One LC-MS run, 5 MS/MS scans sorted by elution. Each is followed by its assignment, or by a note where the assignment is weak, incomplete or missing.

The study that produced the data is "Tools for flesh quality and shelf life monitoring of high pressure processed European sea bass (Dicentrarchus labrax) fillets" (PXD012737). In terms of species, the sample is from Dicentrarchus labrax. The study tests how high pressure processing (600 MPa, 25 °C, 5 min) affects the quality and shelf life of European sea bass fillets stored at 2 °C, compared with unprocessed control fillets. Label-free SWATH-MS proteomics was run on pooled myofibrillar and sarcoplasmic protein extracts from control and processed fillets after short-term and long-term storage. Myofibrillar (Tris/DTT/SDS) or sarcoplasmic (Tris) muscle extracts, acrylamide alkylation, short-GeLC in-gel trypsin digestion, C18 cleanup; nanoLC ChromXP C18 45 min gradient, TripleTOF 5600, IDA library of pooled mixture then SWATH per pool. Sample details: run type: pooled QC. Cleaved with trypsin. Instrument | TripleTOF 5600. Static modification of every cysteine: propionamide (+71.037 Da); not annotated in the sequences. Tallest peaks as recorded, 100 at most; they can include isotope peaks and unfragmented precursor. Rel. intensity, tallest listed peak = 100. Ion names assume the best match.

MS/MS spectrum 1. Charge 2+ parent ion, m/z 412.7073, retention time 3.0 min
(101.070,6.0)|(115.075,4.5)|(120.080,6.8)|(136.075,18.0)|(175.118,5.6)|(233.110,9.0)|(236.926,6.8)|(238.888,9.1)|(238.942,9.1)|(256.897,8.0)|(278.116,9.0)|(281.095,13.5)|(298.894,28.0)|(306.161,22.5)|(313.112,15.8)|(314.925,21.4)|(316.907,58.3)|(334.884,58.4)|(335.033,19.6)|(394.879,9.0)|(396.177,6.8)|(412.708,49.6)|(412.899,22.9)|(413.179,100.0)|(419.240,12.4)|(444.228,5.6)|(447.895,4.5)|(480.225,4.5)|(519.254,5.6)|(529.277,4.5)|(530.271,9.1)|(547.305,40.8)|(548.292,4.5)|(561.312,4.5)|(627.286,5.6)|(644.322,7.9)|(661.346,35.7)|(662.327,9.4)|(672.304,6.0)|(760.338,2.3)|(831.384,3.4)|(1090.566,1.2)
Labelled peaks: nothing assigned
Rank 1: no confident match

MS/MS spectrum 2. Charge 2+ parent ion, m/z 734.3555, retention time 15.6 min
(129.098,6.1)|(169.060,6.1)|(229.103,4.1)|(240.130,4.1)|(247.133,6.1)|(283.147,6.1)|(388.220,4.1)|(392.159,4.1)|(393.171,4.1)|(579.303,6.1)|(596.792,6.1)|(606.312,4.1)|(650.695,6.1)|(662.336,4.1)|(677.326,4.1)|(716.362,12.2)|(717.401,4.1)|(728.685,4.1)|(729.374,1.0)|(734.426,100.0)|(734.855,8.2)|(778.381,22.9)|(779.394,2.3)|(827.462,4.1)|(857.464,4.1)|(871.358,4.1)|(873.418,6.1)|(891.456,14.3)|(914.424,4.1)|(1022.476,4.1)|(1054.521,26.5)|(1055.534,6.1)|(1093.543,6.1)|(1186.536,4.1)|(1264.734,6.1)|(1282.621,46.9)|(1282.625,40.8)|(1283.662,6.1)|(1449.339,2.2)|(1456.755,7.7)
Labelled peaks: y5 (677.326), y6 +T (778.381), y7 +L (891.456), y8 +Y (1054.521), y10 +PM (1282.621), b2-NH3 (169.060)
Rank 1: GQPMYLTCELNK - 0.90
Cleavages seen: 5 of 11 | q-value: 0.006

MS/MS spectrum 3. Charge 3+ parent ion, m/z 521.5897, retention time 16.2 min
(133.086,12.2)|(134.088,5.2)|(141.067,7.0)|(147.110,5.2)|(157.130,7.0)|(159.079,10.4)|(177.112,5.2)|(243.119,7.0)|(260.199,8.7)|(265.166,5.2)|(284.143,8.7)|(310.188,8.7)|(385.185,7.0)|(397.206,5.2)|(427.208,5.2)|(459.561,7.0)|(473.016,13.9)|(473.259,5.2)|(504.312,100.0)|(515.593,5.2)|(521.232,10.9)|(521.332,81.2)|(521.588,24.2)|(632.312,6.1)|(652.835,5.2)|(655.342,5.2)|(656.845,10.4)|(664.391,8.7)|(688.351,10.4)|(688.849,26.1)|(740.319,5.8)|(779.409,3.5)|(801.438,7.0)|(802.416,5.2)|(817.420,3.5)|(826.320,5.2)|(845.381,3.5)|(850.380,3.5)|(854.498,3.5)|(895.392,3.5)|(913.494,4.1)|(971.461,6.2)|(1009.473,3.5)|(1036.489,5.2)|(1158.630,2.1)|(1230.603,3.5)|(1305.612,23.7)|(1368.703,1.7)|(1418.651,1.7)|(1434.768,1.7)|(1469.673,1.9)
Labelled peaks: nothing assigned
Rank 1: unknown

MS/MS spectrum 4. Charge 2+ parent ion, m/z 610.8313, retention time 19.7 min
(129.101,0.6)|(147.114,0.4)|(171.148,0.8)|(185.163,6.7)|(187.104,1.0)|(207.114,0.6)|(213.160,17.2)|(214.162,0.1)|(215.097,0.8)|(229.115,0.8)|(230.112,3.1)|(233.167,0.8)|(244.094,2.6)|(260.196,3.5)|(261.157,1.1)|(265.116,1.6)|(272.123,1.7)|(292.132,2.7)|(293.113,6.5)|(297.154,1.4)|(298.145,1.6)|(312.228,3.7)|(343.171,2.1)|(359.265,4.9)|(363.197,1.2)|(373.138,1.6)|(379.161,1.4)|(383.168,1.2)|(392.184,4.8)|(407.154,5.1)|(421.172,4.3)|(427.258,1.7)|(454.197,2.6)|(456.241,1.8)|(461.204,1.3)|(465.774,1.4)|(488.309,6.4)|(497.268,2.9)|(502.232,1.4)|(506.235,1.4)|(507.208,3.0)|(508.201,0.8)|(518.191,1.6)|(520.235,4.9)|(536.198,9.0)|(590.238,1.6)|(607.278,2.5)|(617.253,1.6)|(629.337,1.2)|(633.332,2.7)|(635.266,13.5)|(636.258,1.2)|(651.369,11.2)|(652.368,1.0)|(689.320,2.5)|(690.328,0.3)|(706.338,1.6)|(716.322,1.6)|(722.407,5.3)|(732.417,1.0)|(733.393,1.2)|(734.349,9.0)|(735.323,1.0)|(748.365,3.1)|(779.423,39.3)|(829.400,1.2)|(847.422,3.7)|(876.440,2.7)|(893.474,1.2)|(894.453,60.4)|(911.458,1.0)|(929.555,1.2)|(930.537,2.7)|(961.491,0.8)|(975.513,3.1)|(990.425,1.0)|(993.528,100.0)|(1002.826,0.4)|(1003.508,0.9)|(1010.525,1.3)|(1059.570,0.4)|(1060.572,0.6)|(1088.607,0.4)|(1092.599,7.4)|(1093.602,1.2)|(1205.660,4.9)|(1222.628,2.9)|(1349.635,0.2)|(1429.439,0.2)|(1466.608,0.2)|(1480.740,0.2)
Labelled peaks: nothing assigned
Rank 1: no peptide assigned

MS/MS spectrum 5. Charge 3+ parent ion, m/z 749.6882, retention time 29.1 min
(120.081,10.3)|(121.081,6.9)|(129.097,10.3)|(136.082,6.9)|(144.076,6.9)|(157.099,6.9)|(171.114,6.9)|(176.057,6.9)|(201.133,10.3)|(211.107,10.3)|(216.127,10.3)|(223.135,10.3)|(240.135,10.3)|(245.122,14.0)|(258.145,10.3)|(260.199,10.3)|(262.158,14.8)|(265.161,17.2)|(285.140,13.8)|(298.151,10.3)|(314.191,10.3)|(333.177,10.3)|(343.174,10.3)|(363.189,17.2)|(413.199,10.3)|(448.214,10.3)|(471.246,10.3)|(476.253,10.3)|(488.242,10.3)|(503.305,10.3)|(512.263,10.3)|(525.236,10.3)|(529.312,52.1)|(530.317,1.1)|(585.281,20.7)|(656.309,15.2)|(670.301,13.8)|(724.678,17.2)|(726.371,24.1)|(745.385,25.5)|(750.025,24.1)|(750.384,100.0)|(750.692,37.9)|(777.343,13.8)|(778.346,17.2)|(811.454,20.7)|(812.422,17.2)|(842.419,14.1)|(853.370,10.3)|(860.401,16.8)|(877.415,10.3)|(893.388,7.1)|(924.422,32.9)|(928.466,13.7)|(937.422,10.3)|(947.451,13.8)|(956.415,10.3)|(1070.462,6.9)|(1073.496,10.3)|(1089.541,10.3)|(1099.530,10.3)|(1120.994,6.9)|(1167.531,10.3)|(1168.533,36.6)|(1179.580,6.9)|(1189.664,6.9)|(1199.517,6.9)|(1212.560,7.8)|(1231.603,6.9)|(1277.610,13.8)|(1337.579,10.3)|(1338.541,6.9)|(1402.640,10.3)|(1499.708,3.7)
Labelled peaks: nothing assigned
Rank 1: unknown